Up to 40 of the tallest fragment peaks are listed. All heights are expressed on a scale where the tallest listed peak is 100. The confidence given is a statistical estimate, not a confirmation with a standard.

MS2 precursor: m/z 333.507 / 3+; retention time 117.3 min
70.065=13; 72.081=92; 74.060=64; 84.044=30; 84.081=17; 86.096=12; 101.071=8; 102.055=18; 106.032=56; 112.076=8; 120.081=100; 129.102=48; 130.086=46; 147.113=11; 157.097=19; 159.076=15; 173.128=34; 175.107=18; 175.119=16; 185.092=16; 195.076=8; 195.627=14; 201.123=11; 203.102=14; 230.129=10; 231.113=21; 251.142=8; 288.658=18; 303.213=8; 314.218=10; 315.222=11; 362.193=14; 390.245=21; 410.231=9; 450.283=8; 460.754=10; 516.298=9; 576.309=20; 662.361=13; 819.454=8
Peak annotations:
175.119	y1
303.213	y2
390.245	y3
195.627	y3^2
576.309	y5
288.658	y5^2
362.193	y6^2
251.142	y4-18^2
101.071	a1
84.044	immonium E-18
84.081	immonium K-17
102.055	immonium E
120.081	immonium F
Best hit: QFFGESKR [secure, 99%]
Modifications: none | Chemical formula: C45H67N13O13 | Backbone bonds with an ion: 5 of 7 | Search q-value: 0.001 | Observed mass: 997.499 Da | Stretches of unproven order: Q1-F2, G4-E5

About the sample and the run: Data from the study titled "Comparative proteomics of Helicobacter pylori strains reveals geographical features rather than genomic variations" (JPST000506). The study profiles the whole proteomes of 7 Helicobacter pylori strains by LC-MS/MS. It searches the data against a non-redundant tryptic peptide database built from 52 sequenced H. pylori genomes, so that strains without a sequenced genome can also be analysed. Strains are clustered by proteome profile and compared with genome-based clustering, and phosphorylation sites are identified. Sample details: organism: Helicobacter pylori. Proteins were digested with trypsin.